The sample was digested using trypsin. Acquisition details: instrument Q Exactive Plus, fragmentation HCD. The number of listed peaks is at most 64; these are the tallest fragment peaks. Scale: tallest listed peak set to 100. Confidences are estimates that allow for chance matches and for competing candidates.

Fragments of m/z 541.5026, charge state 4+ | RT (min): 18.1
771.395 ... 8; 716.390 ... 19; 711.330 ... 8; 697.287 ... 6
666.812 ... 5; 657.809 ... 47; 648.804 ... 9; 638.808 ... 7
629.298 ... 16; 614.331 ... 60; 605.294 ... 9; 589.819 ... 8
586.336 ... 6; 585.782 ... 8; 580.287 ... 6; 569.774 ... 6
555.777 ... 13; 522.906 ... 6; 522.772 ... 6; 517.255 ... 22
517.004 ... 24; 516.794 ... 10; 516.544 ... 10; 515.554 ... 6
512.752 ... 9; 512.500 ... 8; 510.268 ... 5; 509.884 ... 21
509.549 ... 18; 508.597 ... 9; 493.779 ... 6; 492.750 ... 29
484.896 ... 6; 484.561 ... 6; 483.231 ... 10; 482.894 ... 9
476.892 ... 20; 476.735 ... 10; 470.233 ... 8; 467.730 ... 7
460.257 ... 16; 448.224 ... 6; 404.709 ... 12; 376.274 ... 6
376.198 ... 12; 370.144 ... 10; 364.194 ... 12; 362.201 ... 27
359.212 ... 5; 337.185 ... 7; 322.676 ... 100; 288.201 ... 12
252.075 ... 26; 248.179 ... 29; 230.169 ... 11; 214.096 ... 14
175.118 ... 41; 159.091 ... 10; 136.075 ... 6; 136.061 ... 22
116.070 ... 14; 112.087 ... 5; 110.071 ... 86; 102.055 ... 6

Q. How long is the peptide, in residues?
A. 17 amino acid residues.

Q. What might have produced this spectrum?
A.
- [+229.1629]-ETPGHGSGWAET[+79.9663]PRTDR, probability 98%

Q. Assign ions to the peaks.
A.
y5 2+: 322.676
Imm-H: 110.071
b4: 614.331
y12-H3PO4 2+: 657.809
y1: 175.118
precursor-H3PO4 4+: 517.004
precursor-H3PO4 4+ M+1: 517.255
y11-H3PO4 2+: 629.298
b2: 460.257
b5 2+: 376.198
y6-H3PO4 2+: 364.194
b6 2+: 404.709
tag ion: 230.169
Imm-W: 159.091
b8 2+: 476.735
b10 2+: 605.294
b12-H3PO4 2+: 711.330
y10-H3PO4 2+: 585.782
int PRTD: 470.233
b8-H2O 2+: 467.730
b7 2+: 448.224
b9 2+: 569.774
a4: 586.336
Imm-E: 102.055
b1: 359.212
Imm-R-NH3: 112.087